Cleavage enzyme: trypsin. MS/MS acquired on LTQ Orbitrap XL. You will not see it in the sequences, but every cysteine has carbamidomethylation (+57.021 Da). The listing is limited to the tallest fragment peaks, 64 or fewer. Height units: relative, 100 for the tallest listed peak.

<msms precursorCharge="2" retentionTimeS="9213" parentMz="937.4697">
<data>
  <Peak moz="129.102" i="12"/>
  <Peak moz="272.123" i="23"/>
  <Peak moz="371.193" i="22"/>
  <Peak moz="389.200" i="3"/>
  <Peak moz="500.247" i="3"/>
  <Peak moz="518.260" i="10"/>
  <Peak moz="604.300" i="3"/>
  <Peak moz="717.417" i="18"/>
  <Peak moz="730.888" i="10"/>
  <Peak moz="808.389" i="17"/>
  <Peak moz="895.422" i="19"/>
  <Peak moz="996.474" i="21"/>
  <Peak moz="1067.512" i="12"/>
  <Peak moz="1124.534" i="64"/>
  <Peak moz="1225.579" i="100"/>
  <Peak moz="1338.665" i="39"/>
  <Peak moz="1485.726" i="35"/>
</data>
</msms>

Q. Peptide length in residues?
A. Residues: 19.

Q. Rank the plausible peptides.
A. TSTVFITGATSGFGEATAR, 99%

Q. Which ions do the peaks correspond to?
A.
  272.123 b(3)-H2O
  371.193 b(4)-H2O
  389.200 b(4)
  518.260 b(5)-H2O
  604.300 y(6)
  808.389 y(8)
  895.422 y(9)
  996.474 y(10)
  1067.512 y(11)
  1124.534 y(12)
  1225.579 y(13)
  1338.665 y(14)
  1485.726 y(15)

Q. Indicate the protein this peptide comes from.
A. 3-hydroxy acid dehydrogenase, NADP-dependent / malonic semialdehyde reductase (ydfG, Q88DG3), residues 2 to 20.

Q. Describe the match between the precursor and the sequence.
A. Compared with the calculated m/z (937.4682), the error amounts to +1.6 ppm.